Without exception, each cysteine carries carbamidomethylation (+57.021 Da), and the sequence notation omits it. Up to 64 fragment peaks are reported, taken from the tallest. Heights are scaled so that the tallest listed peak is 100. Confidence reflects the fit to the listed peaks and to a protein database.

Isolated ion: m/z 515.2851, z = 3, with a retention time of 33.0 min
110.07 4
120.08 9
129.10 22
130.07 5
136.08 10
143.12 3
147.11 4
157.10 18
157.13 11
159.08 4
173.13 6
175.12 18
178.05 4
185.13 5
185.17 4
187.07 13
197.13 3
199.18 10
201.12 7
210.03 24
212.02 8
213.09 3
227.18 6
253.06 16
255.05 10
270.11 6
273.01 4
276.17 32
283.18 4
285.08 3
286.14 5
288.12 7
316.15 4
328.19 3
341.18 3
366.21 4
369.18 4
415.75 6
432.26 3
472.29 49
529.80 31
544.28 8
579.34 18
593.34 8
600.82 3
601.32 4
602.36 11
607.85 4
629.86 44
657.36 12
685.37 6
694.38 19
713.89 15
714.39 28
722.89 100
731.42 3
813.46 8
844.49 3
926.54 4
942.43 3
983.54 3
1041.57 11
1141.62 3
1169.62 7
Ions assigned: 175.12 y1 | 276.17 y2 | 731.42 y6 | 366.21 y6^2+ | 415.75 y7^2+ | 472.29 y8^2+ | 529.80 y9^2+ | 579.34 y10^2+ | 629.86 y11^2+ | 694.38 y12^2+ | 722.89 y13^2+ | 157.10 b2 | 286.14 b3 | 983.54 b10 | 685.37 b13^2+ | 544.28 y4-NH3 | 657.36 y5-NH3 | 714.39 y6-NH3 | 813.46 y7-NH3 | 926.54 y8-NH3 | 1041.57 y9-NH3 | 713.89 y13-H2O^2+ | 369.18 b4-H2O | 129.10 a2 | 159.08 int. GE-CO | 173.13 int. TV-CO | 187.07 int. GE | 201.12 int. TV | 270.11 int. GET-H2O | 288.12 int. GET | 316.15 int. TVD | 328.19 int. VDL
Call: VGETVDLVGLRETR (99%)
Bonds covered: 11 of 13
Precursor neutral mass: 1542.833 Da
Order not shown by the fragments: G9-L10, R11-E12

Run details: Sampled organism(s): Arabidopsis thaliana. Immunoprecipitation-mass spectrometry was used to find proteins that interact with coilin in Arabidopsis. Transgenic seedlings expressing epitope-tagged coilin (coilin-FLAG, FLAG-coilin or coilin-mRed) were used as bait, with anti-FLAG or RFP-trap pull-downs. 2-week-old seedlings ground in liquid nitrogen, extracted in SPII+ buffer, anti-FLAG M2 or RFP-trap magnetic bead IP; digested peptides run on an Ultimate 3000 nanoLC with a 90 min gradient on a Q Exactive; Proteome Discoverer search against Araport11. The sample: strain: Col-0; material: seedlings; time: 2 weeks old. The sample was digested using trypsin. Measured on Q Exactive (HCD).